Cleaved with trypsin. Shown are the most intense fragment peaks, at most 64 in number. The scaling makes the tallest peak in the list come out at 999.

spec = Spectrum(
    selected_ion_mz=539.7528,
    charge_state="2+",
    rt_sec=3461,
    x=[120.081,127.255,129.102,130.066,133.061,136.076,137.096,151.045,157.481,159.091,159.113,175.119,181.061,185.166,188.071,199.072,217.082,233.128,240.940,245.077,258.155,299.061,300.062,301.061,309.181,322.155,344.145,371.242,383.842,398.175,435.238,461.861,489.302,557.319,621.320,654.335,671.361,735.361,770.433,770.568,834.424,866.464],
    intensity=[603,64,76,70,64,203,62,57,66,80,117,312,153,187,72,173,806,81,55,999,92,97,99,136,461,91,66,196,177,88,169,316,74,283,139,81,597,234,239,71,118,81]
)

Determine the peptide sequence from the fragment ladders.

Taking the precursor at m/z 539.7528 with its charge of 2+, we get a neutral mass of 1077.491 Da.

y series | from C-terminus | start H2O + H+ (19.018):
y1 175.119: +156.101 = R
y2 322.155: +147.036 = M(+15.99)
y3 435.238: +113.083 = L/I
y4 621.320: +186.082 = W
y5 735.361: +114.041 = N
y6 834.424: +99.063 = V
MH+ - last y ion: 244.07 = perhaps D + E, or M(+15.99) + P (order unknown)

Reading the b ions from the N-terminus, with a proton (1.007) as the start:
b2 245.077: +244.070 = perhaps D + E, or M(+15.99) + P (order unknown)
b3 344.145: +99.068 = V

Result: (244.070 Da)VNWLM[Oxidation]R, incomplete where a mass is shown. Leu and Ile weigh the same, so both are written L.

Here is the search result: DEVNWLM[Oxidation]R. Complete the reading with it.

244.070: DE, 244.070 by calculation
Whole peptide: calculated 1077.491 Da, measured 1077.491.

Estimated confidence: 99%
Peak identities: 159.091 imm W, 175.119 y1, 217.082 a2, 245.077 b2, 258.155 y2-CH4SO, 322.155 y2, 344.145 b3, 371.242 y3-CH4SO, 435.238 y3, 557.319 y4-CH4SO, 621.320 y4, 671.361 y5-CH4SO, 735.361 y5, 770.433 y6-CH4SO, 834.424 y6